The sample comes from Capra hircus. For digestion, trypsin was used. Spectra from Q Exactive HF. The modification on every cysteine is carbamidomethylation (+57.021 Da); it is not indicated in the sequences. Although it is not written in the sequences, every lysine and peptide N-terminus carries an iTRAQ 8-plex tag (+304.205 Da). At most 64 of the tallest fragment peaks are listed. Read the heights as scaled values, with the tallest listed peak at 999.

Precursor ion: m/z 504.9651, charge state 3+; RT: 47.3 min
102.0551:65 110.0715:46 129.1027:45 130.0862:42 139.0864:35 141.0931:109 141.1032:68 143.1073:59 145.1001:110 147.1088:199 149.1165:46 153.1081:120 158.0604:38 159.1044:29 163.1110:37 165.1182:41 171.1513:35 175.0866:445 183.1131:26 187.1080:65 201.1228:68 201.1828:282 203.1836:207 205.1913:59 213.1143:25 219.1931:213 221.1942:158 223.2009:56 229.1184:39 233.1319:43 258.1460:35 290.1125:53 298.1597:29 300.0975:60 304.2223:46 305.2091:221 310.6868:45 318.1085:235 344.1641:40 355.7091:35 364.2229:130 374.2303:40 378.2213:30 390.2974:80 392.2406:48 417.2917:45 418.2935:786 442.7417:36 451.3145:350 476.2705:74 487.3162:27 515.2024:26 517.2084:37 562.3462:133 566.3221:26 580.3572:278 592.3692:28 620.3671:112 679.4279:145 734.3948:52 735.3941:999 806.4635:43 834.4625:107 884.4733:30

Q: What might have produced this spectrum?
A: IW(ox)DVVEK (90%)

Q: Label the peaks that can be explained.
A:
451.3145 → y1
580.3572 → y2
679.4279 → y3
418.2935 → b1
620.3671 → b2
735.3941 → b3
834.4625 → b4
562.3462 → y2-H2O
390.2974 → a1
592.3692 → a2
806.4635 → a4
201.1228 → int(VE-CO)
229.1184 → int(VE)
290.1125 → int(W(ox)D-CO)
318.1085 → int(W(ox)D)
102.0551 → immonium E
305.2091 → tag ion

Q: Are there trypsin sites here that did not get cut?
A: The peptide contains none.

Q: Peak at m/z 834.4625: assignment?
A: m/z 834.4625 corresponds to b4, i.e. the first 4 residues (IWDV), charge 1+.

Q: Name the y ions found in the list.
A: y1, y2 and y3.

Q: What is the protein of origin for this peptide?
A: Complement C3 (C3, Q2UVX4, Bos taurus), residues 614 to 620 (not unique: other genes encoding it, 11).